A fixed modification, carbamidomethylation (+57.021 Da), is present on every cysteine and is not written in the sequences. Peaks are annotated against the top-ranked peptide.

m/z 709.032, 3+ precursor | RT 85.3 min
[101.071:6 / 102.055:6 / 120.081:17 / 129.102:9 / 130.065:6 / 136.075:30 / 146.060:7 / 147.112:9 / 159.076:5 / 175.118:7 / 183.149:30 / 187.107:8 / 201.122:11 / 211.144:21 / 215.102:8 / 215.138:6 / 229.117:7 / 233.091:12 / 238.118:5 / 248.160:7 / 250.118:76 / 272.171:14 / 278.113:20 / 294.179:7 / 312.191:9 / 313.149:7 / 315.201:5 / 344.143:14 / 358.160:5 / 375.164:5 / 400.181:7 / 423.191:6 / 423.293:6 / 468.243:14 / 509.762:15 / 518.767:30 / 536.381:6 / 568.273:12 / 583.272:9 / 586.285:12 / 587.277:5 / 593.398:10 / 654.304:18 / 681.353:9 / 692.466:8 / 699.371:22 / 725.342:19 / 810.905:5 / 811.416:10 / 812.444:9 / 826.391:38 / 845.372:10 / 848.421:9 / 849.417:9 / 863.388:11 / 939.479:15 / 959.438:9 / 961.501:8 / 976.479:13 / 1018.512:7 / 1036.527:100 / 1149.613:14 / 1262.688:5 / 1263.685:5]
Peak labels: y1 +K at 147.11; y2 +T at 248.16; y4 +GY at 468.24; y5 +D at 583.27; y6 +A at 654.30; y7 +A at 725.34; y8 +T at 826.39; y9 +L at 939.48; y10 +P at 1036.53; y10(2+) at 518.77; y11 +L at 1149.61; y12 +L at 1262.69; b2 +NY at 278.11; b3 +P at 375.16; b9 at 863.39; b10 +L at 976.48; y1-H2O at 129.10; y10-H2O at 1018.51; y10-H2O(2+) at 509.76; b9-H2O at 845.37; b10-NH3 at 959.44; a2 at 250.12; int. SA at 159.08; int. LP-CO at 183.15; int. SV at 187.11; int. LP at 211.14; int. LT at 215.14; int. PLT-H2O at 294.18; int. PLT at 312.19; int. PSAG at 313.15; int. PSAGS at 400.18; int. VLLP at 423.29; immonium Y at 136.08; y12 iso1 at 1263.69
Rank 1: NYPSAGSSVLLPLTAADGYTK (confident, 99%)
PTMs: none; Formula: C95H149N23O32; Theoretical neutral mass: 2124.0739 Da; Cleavages seen: 13 of 20; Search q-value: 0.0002; Stretches of unproven order: N1-Y2, S4-V9, G18-Y19

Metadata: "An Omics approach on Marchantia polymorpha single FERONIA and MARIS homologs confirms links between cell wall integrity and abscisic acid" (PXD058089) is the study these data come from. Origin (species): Marchantia polymorpha. Conditions of this sample: run type: fraction series; material: thallus with rhizoids; pooled conditions: Tak-1, Tak-2, Mpfer-1, Mpmri-1; extract: strong cation exchange fractionation; fraction: SCX fraction 5. Cleaved with trypsin. The measurements used Q Exactive Plus as the mass spectrometer and HCD for fragmentation.